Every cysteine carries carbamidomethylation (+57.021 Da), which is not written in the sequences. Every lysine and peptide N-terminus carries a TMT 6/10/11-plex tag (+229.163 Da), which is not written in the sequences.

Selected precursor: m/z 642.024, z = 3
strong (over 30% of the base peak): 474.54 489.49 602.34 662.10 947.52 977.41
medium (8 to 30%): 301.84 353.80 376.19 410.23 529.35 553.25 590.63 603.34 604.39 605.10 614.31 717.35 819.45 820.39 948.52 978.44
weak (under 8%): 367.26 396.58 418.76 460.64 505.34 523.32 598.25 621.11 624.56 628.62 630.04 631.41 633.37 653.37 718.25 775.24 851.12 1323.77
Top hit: HPELLQPYDPEK
Certainty: 99%
PTMs: only the fixed ones; Theoretical neutral mass: 1923.0508 Da; Backbone bonds with an ion: 8 of 11; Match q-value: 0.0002; Neutral mass: 1923.050 Da
What each peak is: 489.49 is y6^2 | 474.54 is b6^2 | 662.10 is b9^2 | 602.34 is y3 | 947.52 is b6 | 977.41 is y6 | 948.52 is b6 M+1 | 978.44 is y6 M+1 | 603.34 is y3 M+1 | 376.19 is y1 | 717.35 is y4 | 301.84 is y3^2 | 353.80 is b4^2 | 410.23 is b5^2 | 819.45 is b5 | 553.25 is y7^2 | 505.34 is y2 | 718.25 is y4 M+1 | 367.26 is b1

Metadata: Biological source: Mus musculus. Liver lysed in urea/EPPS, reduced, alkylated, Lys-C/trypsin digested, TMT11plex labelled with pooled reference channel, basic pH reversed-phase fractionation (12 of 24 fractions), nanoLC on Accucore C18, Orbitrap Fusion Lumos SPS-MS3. Experimental condition: material: liver; strain: Collaborative Cross inbred strains (mixed); mixed: 10 Collaborative Cross mice of both sexes plus pooled reference channel. Enzyme: trypsin. Fragment spectra were generated by CID and measured on Orbitrap Fusion Lumos. Fragment m/z values are accurate only to about 0.5.